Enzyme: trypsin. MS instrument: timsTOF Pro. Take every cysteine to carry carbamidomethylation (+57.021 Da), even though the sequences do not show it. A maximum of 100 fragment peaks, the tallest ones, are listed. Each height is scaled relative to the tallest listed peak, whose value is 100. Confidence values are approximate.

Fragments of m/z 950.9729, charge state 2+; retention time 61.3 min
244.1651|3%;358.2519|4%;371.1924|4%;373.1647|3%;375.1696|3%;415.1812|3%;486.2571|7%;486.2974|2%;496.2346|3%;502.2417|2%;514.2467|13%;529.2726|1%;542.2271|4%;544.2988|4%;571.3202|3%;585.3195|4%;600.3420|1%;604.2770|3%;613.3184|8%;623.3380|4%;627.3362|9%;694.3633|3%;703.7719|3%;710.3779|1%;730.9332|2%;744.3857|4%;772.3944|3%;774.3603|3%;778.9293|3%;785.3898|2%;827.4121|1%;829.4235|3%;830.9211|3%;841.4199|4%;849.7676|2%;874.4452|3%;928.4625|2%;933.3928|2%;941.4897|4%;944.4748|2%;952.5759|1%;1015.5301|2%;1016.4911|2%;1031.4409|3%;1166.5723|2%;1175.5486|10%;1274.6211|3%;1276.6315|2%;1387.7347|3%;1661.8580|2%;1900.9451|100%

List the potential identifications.
IEGDVIVCAAYSHELPK
Posterior probability: 0.99

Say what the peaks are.
244.1651 (y2); 415.1812 (b4); 486.2571 (a5); 486.2974 (y4); 496.2346 (b5-H2O); 514.2467 (b5); 627.3362 (b6); 694.3633 (y12(2+)); 710.3779 (y6); 944.4748 (y8); 1015.5301 (y9); 1175.5486 (y10); 1274.6211 (y11); 1900.9451 (parent)

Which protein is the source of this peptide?
Large ribosomal subunit protein uL18 (LOC113050602, A0A6P6KC81, Carassius auratus), residues 69 to 85; number of other genes with the same peptide: 6.

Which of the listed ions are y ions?
y2, y4, y6, y8, y9, y10, y11 and y12.